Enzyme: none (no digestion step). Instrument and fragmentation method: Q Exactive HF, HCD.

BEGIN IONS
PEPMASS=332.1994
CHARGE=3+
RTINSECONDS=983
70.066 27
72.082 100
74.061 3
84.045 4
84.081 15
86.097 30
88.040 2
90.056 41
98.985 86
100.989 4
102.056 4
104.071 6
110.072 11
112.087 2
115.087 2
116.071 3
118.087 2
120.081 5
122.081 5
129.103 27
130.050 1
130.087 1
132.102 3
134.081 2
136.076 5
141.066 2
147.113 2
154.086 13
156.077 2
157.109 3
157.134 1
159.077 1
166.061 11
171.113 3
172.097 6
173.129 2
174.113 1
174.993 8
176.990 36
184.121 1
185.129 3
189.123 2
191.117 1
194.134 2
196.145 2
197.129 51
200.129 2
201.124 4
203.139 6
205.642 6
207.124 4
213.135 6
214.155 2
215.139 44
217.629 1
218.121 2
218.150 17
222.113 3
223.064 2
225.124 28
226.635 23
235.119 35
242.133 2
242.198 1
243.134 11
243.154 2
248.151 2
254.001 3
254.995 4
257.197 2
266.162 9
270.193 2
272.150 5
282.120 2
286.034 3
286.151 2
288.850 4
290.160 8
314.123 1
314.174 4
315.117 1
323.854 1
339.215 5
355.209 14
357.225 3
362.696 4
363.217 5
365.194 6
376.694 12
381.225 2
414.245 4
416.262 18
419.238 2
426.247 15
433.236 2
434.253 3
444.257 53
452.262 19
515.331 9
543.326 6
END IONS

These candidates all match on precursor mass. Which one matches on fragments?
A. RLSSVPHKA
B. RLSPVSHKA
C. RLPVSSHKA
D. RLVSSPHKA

A. For the b and y ions, the match counts are 9 for A, 5 for B, 4 for C and 7 for D.

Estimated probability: 99%
Peak labels: 70.066 imm. P, 72.082 imm. V, 84.081 imm. K-NH3, 86.097 imm. L/I, 90.056 y1, 110.072 imm. H, 112.087 imm. R-NH3, 201.124 y2-NH3, 218.121 y4-NH3^2+, 218.150 y2, 226.635 y4^2+, 242.198 a2, 270.193 b2, 339.215 b3-H2O, 355.209 y3, 357.225 b3, 363.217 PHK internal, 416.262 a4, 426.247 b4-H2O, 434.253 y4-H2O, 444.257 b4, 452.262 y4, 515.331 a5, 543.326 b5